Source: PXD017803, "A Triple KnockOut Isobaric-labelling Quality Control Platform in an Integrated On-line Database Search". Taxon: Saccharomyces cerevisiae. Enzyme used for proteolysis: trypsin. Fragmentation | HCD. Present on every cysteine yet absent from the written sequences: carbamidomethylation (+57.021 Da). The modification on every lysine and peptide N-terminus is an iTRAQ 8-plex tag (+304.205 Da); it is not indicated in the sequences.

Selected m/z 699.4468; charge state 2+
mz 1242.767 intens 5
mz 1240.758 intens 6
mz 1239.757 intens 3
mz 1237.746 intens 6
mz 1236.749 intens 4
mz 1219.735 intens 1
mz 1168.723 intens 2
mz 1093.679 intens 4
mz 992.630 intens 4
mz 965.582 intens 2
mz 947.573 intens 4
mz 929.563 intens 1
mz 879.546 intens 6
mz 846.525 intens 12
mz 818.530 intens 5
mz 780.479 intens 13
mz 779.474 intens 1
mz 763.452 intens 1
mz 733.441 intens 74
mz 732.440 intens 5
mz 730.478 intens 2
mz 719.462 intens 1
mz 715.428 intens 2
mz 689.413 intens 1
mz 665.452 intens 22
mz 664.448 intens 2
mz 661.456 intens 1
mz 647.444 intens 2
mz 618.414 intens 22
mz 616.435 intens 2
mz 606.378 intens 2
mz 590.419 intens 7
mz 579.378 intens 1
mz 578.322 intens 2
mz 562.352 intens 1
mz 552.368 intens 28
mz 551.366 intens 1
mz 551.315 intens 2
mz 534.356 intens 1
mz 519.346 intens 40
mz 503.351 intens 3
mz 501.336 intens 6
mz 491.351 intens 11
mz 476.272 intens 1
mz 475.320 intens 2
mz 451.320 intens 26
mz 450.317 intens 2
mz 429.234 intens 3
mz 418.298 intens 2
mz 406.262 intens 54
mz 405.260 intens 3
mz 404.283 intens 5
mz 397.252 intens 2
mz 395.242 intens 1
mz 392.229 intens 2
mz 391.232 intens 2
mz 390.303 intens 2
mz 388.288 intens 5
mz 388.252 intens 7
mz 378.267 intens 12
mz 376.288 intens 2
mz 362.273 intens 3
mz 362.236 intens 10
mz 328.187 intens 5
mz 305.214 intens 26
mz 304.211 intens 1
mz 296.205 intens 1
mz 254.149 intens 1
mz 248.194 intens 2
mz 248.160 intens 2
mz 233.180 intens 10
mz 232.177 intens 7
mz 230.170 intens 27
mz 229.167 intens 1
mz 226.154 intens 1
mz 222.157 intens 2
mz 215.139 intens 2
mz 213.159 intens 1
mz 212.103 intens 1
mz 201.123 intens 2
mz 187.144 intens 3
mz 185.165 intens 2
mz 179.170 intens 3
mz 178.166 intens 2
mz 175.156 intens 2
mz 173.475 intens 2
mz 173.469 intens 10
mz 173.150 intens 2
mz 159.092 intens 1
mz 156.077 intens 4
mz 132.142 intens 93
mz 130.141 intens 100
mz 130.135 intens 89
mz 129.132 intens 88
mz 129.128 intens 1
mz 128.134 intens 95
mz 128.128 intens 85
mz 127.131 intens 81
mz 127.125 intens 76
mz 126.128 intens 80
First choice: TLVDITK, moderate, 75%; or TIVDLTK, very weak, 25%
I/L variants: identical fragment masses.
Precursor neutral mass: 1396.879 Da
Fragment matches, taking the likeliest candidate: {"cleaved tag": 305.214, "internal LVD": 328.187, "a1": 378.267, "b1": 406.262, "internal VDIT": 429.234, "y1": 451.320, "a2": 491.351, "b2-H2O": 501.336, "b2": 519.346, "y2-H2O": 534.356, "y2": 552.368, "a3": 590.419, "b3": 618.414, "y3-H2O": 647.444, "y3": 665.452, "b4-H2O": 715.428, "b4": 733.441, "y4-NH3": 763.452, "y4": 780.479, "a5": 818.530, "b5": 846.525, "y5": 879.546, "b6-H2O": 929.563, "b6": 947.573, "y6": 992.630}